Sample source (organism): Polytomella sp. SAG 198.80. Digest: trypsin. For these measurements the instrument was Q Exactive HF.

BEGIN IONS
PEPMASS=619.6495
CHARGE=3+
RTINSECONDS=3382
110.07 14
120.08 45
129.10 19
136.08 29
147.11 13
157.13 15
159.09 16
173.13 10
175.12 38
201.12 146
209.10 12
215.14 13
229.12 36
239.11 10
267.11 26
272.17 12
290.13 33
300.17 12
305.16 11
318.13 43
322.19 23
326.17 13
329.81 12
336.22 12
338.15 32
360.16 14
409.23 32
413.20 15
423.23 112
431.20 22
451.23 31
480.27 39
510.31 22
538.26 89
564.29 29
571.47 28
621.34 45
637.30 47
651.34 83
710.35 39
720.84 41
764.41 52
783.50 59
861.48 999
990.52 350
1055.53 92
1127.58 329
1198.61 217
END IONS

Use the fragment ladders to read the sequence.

From precursor m/z 619.6495 and charge 3+, the neutral mass comes to 1855.927 Da.

Starting from water plus a proton (19.018), the y series reads from the C-terminus:
y1 175.12: +156.10 = R
y2 322.19: +147.07 = F
y3 423.23: +101.04 = T
y4 538.26: +115.03 = D
y5 651.34: +113.08 = L/I
y7 861.48: +210.14 = a gap consistent with L/I + P
y8 990.52: +129.04 = E
y9 1127.58: +137.06 = H
y10 1198.61: +71.03 = A
Intact peptide (MH+) less the final y ion: 658.32 = an unassigned stretch

The b-ion series, read from the N-terminus, with a start of 1.007 (one proton):
b2 229.12: +228.11 = a gap consistent with D + L/I, or E + V, or M + P
b3 360.16: +131.04 = M

Across the two ladders, b 360.16 to the complement of y 1198.61: 299.17 = a gap consistent with L/I + W

What the steps support is {228.11}M{299.17}AHE{210.14}LDTFR; they leave the rest open. L stands for leucine or isoleucine, which have the same mass.

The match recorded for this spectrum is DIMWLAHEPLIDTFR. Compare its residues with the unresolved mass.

- DI: calculated 228.111, observed 228.11
- WL: calculated 299.163, observed 299.17
- PL: calculated 210.137, observed 210.14
The peptide's calculated mass is 1855.929 Da.

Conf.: 99%
Labelled peaks: 110.07 = imm H; 120.08 = imm F; 159.09 = imm W; 175.12 = y1; 201.12 = a2; 209.10 = int AH; 229.12 = b2; 239.11 = int HE-CO; 267.11 = int HE; 272.17 = int WL-CO; 290.13 = int MW-CO; 300.17 = int WL; 305.16 = y2-NH3; 318.13 = int MW; 322.19 = y2; 326.17 = y5^2; 338.15 = int AHE; 360.16 = b3; 423.23 = y3; 451.23 = int LAHE; 538.26 = y4; 564.29 = y9^2; 651.34 = y5; 861.48 = y7; 990.52 = y8; 1127.58 = y9; 1198.61 = y10